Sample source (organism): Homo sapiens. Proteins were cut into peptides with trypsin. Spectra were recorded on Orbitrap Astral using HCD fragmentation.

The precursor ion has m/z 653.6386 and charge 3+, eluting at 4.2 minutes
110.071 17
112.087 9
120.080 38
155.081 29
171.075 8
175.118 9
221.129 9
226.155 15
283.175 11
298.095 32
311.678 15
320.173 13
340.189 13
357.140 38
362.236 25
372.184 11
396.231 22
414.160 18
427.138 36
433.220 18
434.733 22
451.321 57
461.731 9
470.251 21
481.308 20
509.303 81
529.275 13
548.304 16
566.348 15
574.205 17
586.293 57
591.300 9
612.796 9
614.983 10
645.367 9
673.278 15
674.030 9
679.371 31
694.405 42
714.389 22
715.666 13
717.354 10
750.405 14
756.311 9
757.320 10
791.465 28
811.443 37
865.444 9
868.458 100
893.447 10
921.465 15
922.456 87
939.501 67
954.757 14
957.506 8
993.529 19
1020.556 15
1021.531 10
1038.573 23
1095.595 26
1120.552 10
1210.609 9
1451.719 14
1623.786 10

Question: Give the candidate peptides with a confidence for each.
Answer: C(cam)HEFVTFSC(cam)PGADK(tmtpro)
Chance of being right: 99%

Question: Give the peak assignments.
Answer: 110.071 [imm H]; 120.080 [imm F]; 298.095 [b2]; 396.231 [y5^2+]; 427.138 [b3]; 451.321 [y1]; 566.348 [y2]; 574.205 [b4]; 673.278 [b5]; 694.405 [y4]; 756.311 [b6-H2O]; 791.465 [y5]

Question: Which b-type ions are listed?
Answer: b2, b3, b4 and b5.

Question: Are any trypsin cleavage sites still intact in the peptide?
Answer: No missed sites.

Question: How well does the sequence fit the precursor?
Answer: Calculated m/z 653.6402 implies an error of -2.4 ppm.

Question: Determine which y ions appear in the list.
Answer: y1, y2, y4 and y5.